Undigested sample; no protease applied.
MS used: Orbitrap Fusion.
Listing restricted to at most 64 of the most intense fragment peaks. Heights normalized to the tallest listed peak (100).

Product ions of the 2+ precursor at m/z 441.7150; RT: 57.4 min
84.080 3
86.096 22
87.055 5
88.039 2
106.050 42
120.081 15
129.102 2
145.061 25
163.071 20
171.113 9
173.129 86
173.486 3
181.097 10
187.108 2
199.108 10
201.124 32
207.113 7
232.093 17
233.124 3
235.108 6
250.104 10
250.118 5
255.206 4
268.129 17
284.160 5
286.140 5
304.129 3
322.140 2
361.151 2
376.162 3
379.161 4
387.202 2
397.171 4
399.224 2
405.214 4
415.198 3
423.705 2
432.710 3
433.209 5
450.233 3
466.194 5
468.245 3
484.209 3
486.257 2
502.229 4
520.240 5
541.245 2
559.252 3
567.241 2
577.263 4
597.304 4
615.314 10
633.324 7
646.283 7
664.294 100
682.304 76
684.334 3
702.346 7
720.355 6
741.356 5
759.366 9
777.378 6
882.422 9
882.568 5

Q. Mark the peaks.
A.
664.29	y7-H2O
173.13	a2
682.30	y7
106.05	y1
201.12	b2
145.06	y2-H2O
86.10	immonium L/I
163.07	y2
268.13	int(PTS-H2O)
232.09	y3-H2O
120.08	immonium F
181.10	int(PT-H2O)
199.11	int(PT)
250.10	y3
615.31	b6-H2O
759.37	b8-H2O
171.11	int(PT-CO)
882.42	precursor
207.11	int(SF-CO)
702.35	b7-H2O
633.32	b6
777.38	b8
235.11	int(SF)
720.36	b7
520.24	int(PTSFS)
433.21	int(PTSF)
466.19	y5-H2O
286.14	int(PTS)
379.16	y4-H2O
397.17	y4
577.26	int(PTSFSG)
484.21	y5
432.71	precursor-H2O 2+
304.13	int(SFS-H2O)
468.25	b5-H2O
567.24	y6-H2O
88.04	y1-H2O
322.14	int(SFS)
399.22	b4
486.26	b5

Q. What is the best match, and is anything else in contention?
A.
1. SLPTSFSGS (0.99)

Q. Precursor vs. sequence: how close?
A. That is an error of +2.7 ppm, since the calculated m/z is 441.7138.

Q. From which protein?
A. Arf-GAP domain and FG repeat-containing protein 1 (AGFG1, P52594), residues 481 to 489.

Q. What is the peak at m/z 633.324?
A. The peak at m/z 633.324 is assigned to b6, which represents the first 6 residues (SLPTSF), charge 1+.